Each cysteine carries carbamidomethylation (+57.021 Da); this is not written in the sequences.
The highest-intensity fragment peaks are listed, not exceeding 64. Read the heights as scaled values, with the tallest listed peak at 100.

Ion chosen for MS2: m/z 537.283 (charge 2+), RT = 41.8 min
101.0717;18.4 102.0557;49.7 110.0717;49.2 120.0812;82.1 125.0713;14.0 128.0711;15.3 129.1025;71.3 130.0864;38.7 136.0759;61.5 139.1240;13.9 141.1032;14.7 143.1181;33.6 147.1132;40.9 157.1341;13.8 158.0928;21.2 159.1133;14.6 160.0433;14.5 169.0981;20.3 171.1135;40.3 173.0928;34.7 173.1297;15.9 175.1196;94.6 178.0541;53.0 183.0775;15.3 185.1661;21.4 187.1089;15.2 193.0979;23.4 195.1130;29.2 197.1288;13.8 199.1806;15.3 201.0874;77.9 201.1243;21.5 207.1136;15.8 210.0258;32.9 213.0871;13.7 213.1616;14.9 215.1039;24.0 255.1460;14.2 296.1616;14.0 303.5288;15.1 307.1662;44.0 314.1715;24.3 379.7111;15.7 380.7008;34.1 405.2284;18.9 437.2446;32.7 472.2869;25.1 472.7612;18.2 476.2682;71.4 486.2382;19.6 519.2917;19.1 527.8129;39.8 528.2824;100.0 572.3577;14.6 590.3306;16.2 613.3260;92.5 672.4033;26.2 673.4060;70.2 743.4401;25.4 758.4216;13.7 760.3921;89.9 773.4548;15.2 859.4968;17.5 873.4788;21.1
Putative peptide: EAIFHAMVR
Confidence: secure
Modifications: none
Molecular formula: C48H76N14O12S
Calculated monoisotopic mass: 1072.5488 Da
Bond coverage: 7 of 8
From protein: Sulfate adenylyltransferase (sat, A0ABT6T9I5)
Position in protein: 270-278
Residues the ladder does not order: M7-V8
Peak annotations:
ion	m/z
a1	102.0557
imm. H	110.0717
imm. F	120.0812
y1-NH3	158.0928
a2	173.0928
y1	175.1196
b2-H2O	183.0775
b2	201.0874
b3-H2O	296.1616
y5(2+)	307.1662
b3	314.1715
y6(2+)	380.7008
y3	405.2284
y7(2+)	437.2446
y8(2+)	472.7612
y4	476.2682
precursor-H2O(2+)	528.2824
y5	613.3260
y6	760.3921
y7	873.4788

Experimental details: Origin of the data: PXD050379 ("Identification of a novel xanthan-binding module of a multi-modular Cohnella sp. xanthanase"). Sample origin: Cohnella sp. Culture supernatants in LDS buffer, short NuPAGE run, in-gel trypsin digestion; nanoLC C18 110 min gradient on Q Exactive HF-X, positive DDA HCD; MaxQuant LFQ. Peptides were produced with trypsin as the protease. The spectra were recorded with HCD fragmentation.